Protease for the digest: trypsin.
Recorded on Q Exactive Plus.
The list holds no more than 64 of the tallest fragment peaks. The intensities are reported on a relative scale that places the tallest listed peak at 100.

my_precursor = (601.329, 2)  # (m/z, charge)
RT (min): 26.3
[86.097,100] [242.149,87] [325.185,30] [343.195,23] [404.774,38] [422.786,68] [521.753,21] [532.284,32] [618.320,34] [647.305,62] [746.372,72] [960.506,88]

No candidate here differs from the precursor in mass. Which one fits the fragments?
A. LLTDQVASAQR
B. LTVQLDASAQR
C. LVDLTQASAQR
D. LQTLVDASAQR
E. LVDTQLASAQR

D; LQTLVDASAQR.

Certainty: 0.99
Assignments:
imm. L/I: 86.097
b2: 242.149
b3-18: 325.185
b3: 343.195
y5: 532.284
y6: 647.305
y7: 746.372
y9: 960.506